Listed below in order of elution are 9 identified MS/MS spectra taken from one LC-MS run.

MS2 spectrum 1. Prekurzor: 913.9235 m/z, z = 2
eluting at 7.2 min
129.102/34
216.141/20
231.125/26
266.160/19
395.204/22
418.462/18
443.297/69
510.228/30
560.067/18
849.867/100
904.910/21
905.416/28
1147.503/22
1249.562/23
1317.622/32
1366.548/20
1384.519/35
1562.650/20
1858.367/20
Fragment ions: 849.867 y15^2+, 443.297 y4, 129.102 y1-H2O, 1317.622 y12, 510.228 b4, 905.416 p-NH3^2+, 395.204 b3, 904.910 p-H2O^2+, 1366.548 b12-H2O, 266.160 b2
Candidates: {"KHEDGEEEAEETPAKK": "90%"}
Theoretical neutral mass: 1825.8330 Da
Precursor error: -0.3 ppm

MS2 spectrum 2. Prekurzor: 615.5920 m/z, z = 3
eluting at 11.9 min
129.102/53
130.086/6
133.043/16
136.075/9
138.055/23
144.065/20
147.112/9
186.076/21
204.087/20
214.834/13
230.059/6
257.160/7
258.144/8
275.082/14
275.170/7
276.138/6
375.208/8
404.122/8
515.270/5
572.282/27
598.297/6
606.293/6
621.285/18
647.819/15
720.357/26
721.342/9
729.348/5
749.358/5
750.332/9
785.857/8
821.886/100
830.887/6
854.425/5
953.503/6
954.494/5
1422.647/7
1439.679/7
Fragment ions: 129.102 y1-H2O, 621.285 y6, 133.043 a1, 647.819 y12^2+, 275.082 b2, 750.332 y7, 721.342 y13^2+, 147.112 y1, 258.144 y2-NH3, 404.122 b3, 785.857 y14^2+, 275.170 y2, 257.160 y2-H2O, 130.086 y1-NH3
Candidates: {"C(+57.02)NEM(+15.99)SESLKESGSDQK": "90%"}
Theoretical neutral mass: 1843.7564 Da
Precursor error: -1.2 ppm

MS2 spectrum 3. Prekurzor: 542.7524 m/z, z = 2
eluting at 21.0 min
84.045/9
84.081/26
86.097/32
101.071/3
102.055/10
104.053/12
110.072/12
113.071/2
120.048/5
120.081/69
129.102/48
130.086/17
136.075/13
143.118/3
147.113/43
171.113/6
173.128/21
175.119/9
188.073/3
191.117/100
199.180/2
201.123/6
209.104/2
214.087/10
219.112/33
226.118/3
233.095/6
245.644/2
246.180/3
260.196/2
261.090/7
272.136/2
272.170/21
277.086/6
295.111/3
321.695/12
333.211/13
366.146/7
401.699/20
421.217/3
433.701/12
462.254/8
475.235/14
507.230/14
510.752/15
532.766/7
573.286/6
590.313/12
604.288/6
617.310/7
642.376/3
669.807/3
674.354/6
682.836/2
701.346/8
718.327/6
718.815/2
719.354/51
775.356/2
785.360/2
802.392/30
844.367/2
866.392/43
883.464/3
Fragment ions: 191.117 a2, 120.081 imm(F), 719.354 y6, 129.102 y1-H2O, 147.113 y1, 866.392 y7, 219.112 b2, 802.392 y7-CH4SO, 84.081 imm(K-NH3), 401.699 y7-CH4SO^2+, 130.086 y1-NH3, 510.752 p-CH4SO^2+, 507.230 y8^2+, 475.235 y8-CH4SO^2+, 333.211 y3, 433.701 y7^2+, 590.313 y5, 104.053 imm(M), 102.055 imm(E), 84.045 imm(E-H2O), 701.346 y6-H2O, 462.254 y4, 366.146 b3, 573.286 y5-NH3, 277.086 internal-M(+15.99)E, 246.180 y2, 101.071 imm(Q), 295.111 internal-FM(+15.99)
Candidates: {"AFM(+15.99)EQESVK": "99%"}
Theoretical neutral mass: 1083.4907 Da
Precursor error: -0.4 ppm

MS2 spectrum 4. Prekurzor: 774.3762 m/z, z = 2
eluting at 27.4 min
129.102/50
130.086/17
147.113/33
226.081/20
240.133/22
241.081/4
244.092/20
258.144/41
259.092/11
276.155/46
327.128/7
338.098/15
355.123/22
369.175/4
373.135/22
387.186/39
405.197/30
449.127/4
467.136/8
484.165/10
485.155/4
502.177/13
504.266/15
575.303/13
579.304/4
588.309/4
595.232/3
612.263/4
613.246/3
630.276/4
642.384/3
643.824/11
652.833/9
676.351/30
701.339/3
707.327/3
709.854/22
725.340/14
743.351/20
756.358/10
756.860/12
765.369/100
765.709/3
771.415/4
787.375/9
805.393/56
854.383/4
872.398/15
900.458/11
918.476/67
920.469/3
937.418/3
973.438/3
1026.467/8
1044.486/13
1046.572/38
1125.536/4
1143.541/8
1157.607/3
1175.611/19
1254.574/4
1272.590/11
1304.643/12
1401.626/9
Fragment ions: 765.369 p-H2O^2+, 918.476 y8, 805.393 y7, 129.102 y1-H2O, 276.155 y2, 258.144 y2-H2O, 387.186 y3-H2O, 1046.572 y9, 147.113 y1, 676.351 y6, 405.197 y3, 373.135 b3, 355.123 b3-H2O, 709.854 y12^2+, 244.092 b2, 226.081 b2-H2O, 743.351 b6, 1175.611 y10, 130.086 y1-NH3, 872.398 b7, 504.266 y4, 725.340 b6-H2O, 1044.486 b9, 502.177 b4, 575.303 y5, 643.824 y11-H2O^2+, 1272.590 b11, 900.458 y8-H2O, 259.092 internal-EE, 484.165 b4-H2O, 787.375 y7-H2O, 652.833 y11^2+, 1401.626 b12, 1143.541 b10, 1026.467 b9-H2O, 1125.536 b10-H2O, 854.383 b7-H2O, 1254.574 b11-H2O, 588.309 y10^2+, 630.276 b5, 579.304 y10-H2O^2+, 612.263 b5-H2O, 485.155 b4-NH3, 241.081 internal-EE-H2O, 973.438 b8, 1157.607 y10-H2O, 613.246 b5-NH3, 701.339 y12-NH3^2+
Candidates: {"ENEEKIETAVEEK": "99%"}
Theoretical neutral mass: 1546.7362 Da
Precursor error: +1.0 ppm

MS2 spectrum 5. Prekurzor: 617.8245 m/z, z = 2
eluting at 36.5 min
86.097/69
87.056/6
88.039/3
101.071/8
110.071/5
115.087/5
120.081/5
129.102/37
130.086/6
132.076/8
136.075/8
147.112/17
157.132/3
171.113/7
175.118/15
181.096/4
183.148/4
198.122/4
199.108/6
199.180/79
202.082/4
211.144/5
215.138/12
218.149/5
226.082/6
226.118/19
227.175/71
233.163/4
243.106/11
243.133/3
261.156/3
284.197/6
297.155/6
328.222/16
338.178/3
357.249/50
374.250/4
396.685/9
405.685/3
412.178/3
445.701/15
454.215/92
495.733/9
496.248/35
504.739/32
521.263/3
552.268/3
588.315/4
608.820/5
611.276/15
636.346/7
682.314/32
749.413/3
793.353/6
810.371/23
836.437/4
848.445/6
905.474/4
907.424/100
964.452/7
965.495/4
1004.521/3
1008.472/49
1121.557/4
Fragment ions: 907.424 y8, 454.215 y8^2+, 199.180 a2, 227.175 b2, 86.097 imm(L/I), 1008.472 y9, 496.248 y4, 504.739 y9^2+, 682.314 y6, 810.371 y7, 226.118 internal-PQ, 328.222 b3, 175.118 y1, 445.701 y8-NH3^2+, 611.276 y5, 215.138 internal-IT, 396.685 y7-H2O^2+, 495.733 y9-H2O^2+, 136.075 imm(Y), 101.071 imm(Q), 171.113 internal-TP-CO, 199.108 internal-TP, 297.155 internal-PQA, 608.820 p-H2O^2+, 1121.557 y10, 181.096 internal-TP-H2O, 198.122 internal-PQ-CO, 88.039 imm(D), 412.178 internal-PQAD, 405.685 y7^2+, 338.178 y2
Candidates: {"IITPQADGTYR": "99%"}
Theoretical neutral mass: 1233.6354 Da
Precursor error: -0.7 ppm

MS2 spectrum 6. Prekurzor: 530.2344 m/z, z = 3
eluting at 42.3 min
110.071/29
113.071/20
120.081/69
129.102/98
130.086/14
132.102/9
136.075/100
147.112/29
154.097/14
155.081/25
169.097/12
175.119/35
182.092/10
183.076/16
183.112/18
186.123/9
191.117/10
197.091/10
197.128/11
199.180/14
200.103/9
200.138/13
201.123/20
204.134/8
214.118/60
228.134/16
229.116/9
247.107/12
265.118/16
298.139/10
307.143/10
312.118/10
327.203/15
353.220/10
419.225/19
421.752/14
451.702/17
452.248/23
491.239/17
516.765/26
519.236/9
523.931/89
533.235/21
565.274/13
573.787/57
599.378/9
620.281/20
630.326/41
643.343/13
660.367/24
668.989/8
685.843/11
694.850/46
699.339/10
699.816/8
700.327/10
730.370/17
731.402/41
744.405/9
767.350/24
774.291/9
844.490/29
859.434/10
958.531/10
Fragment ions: 136.075 imm(Y), 110.071 imm(H), 533.235 b9^2+, 451.702 b8^2+, 228.134 y2-H2O, 229.116 y2-NH3, 132.102 y1
Candidates: {"YKSGDHVDYYDNL": "90%"}
Theoretical neutral mass: 1587.6842 Da
Precursor error: -1.7 ppm

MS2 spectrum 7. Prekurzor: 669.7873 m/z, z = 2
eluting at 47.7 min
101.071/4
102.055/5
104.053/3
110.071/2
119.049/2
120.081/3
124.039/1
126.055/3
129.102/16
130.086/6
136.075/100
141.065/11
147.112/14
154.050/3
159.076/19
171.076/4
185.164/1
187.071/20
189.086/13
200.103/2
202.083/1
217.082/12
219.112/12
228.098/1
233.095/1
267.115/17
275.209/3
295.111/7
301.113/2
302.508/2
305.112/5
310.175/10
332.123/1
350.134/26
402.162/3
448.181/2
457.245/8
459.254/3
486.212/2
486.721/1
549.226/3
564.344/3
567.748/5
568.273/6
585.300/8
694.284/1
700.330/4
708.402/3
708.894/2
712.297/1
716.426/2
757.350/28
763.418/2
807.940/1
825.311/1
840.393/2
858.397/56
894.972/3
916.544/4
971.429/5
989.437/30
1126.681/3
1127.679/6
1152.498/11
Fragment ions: 136.075 imm(Y), 858.397 y7, 989.437 y8, 757.350 y6, 350.134 b3, 187.071 b2, 159.076 a2, 267.115 internal-YM-CO, 129.102 y1-H2O, 147.112 y1, 1152.498 y9, 310.175 y2, 457.245 y3, 585.300 y4, 295.111 internal-YM, 130.086 y1-NH3, 568.273 y4-NH3, 102.055 imm(E), 567.748 y9-H2O^2+, 971.429 y8-H2O, 700.330 y5, 101.071 imm(Q), 120.081 imm(F), 402.162 internal-TGDQ, 104.053 imm(M), 448.181 internal-GDQF, 486.212 y8-H2O^2+, 840.393 y7-H2O, 301.113 internal-GDQ, 332.123 b3-H2O, 233.095 internal-MT
Candidates: {"GEYMTGDQFYK": "99%"}
Theoretical neutral mass: 1337.5598 Da
Precursor error: +0.2 ppm

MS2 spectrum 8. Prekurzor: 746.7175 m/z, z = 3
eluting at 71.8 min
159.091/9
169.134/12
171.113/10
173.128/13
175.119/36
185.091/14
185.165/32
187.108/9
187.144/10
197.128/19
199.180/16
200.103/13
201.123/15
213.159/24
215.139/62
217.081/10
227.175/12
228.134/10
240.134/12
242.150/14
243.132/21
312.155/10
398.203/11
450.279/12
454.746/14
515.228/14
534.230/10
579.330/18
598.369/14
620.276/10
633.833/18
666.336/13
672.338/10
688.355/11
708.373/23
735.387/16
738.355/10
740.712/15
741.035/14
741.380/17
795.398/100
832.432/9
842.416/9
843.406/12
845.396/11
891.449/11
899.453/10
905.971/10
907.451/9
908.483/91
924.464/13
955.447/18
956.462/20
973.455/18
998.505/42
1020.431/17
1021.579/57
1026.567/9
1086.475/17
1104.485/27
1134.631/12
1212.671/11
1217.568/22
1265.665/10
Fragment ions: 795.398 y6, 908.483 y7, 215.139 a2, 1021.579 y8, 998.505 y16^2+, 175.119 y1, 1104.485 b9, 708.373 y5, 1217.568 b10, 243.132 b2, 973.455 b8, 955.447 b8-H2O, 579.330 y4, 1086.475 b9-H2O, 199.180 internal-II-CO, 201.123 internal-LS, 740.712 p-H2O^3+, 741.035 p-NH3^3+, 454.746 y7^2+, 173.128 internal-LS-CO, 450.279 y3, 227.175 internal-II, 1134.631 y9, 891.449 y7-NH3, 845.396 b7, 398.203 y6^2+, 217.081 internal-SE, 312.155 b3-H2O
Candidates: {"ELSEEEKQMIILSEEFKR": "99%"}
Theoretical neutral mass: 2237.1249 Da
Precursor error: +2.6 ppm

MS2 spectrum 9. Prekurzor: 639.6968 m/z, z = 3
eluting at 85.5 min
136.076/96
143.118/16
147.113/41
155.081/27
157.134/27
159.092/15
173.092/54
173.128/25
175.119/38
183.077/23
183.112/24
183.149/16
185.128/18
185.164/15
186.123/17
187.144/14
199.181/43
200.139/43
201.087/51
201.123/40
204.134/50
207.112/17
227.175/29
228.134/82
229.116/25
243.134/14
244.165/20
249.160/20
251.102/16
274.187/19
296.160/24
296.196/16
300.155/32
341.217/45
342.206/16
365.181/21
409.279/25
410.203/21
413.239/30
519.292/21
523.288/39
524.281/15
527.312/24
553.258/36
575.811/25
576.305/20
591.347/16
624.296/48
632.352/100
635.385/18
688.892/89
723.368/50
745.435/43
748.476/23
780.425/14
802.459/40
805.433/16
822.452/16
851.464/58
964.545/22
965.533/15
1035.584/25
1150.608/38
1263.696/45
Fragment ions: 632.352 y12^2+, 136.076 imm(Y), 688.892 y13^2+, 228.134 internal-LN, 851.464 y8, 173.092 a2, 201.087 b2, 723.368 y7, 204.134 y2, 624.296 y6, 341.217 internal-LNL, 1263.696 y12, 200.139 internal-LN-CO, 745.435 y14^2+, 199.181 internal-LI-CO, 147.113 y1, 201.123 internal-LD-CO, 802.459 y15^2+, 523.288 b5-H2O, 1150.608 y11, 553.258 y5, 300.155 internal-LDA, 413.239 internal-ILDA, 227.175 internal-LI, 157.134 internal-AL-CO, 575.811 y11^2+, 229.116 internal-LD, 1035.584 y10, 296.160 b3-H2O, 183.077 b2-H2O, 964.545 y9, 410.203 b4-H2O, 185.128 internal-AL, 186.123 y2-H2O
Candidates: {"EALNLILDAIKVAGYEGK": "99%"}
Theoretical neutral mass: 1916.0619 Da
Precursor error: +3.5 ppm

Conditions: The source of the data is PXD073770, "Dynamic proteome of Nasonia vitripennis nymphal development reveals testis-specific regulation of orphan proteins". Source organism: Nasonia vitripennis. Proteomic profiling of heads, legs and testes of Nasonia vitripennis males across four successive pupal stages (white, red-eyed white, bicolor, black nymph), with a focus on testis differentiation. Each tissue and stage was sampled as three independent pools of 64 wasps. Digested with trypsin. Which instrument? Q Exactive HF.